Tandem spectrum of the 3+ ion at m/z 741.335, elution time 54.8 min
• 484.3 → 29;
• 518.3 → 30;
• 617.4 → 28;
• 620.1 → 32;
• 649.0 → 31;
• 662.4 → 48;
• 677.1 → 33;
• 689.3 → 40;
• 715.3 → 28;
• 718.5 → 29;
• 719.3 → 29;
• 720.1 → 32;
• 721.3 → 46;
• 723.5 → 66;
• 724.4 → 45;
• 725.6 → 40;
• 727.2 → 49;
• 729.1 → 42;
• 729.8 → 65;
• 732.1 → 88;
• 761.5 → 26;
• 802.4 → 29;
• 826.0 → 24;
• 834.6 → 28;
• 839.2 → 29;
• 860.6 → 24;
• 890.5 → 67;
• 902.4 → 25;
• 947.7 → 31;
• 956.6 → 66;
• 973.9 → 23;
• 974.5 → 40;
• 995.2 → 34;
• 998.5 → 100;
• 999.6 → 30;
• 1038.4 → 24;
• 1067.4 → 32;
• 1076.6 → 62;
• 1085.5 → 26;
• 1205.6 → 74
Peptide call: YFDESLNDTYNQDVEK[+43.0058]AK - fairly high, 90%
Mods: carbamylation on K16
Chemical formula: C96H140N24O37
Share of listed intensity explained: 28%
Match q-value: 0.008
Source protein: Peptide/nickel transport system substrate-binding protein (SAMN02745229_00618, A0A1M5TTC9)
Species: Butyrivibrio fibrisolvens
Order not shown by the fragments: Y1-F2, D3-E4, S5-N7, E15-A17
Annotation: 732.1: y6, 956.6: y16++, 974.5: y8, 677.1: y11++, 620.1: y10++, 518.3: y4, 617.4: y5, 715.3: y6-NH3, 834.6: y14++, 1085.5: b9, 860.6: y7, 1038.4: b17++

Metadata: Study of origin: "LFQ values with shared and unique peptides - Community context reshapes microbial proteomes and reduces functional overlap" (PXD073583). Recorded for this sample: medium: YCFA medium. Proteins were digested with trypsin. Fragmentation method: CID. Low-resolution MS/MS; allow 0.5 m/z on fragment masses.